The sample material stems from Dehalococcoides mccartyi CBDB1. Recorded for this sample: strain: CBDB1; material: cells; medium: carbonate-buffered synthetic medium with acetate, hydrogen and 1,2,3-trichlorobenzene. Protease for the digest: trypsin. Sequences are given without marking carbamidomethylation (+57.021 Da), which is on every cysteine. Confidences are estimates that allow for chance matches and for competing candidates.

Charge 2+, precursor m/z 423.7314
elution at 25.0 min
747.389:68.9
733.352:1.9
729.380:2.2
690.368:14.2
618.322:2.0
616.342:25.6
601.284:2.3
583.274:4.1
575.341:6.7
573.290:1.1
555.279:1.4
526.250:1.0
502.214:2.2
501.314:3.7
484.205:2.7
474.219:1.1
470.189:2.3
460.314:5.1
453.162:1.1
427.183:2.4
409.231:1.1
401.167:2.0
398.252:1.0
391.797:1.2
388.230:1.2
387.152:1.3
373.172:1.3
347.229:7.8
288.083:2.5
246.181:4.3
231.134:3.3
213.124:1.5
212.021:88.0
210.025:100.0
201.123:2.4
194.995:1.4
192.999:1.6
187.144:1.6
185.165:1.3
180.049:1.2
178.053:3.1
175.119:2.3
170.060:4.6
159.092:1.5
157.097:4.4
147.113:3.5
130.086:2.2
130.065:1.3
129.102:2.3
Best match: VGDDITVK, 99%
Bond coverage: 7 of 7
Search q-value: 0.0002
Source protein: Polyribonucleotide nucleotidyltransferase (pnp, Q3ZXV6)
Residues: 666-673
Organism: Dehalococcoides mccartyi
Measured neutral mass: 845.448 Da
Residues whose order the peaks leave open: none
Assignments:
y7+ 747.389
y6+ 690.368
y3+ 347.229
y5+ 575.341
y4+ 460.314
b2+ 157.097
y2+ 246.181
b6-H2O+ 583.274
y1+ 147.113
internal-GDD 288.083
a2+ 129.102
b6+ 601.284
y1-NH3+ 130.086
y7-H2O+ 729.380
internal-GDDI 401.167
b4+ 387.152
a6+ 573.290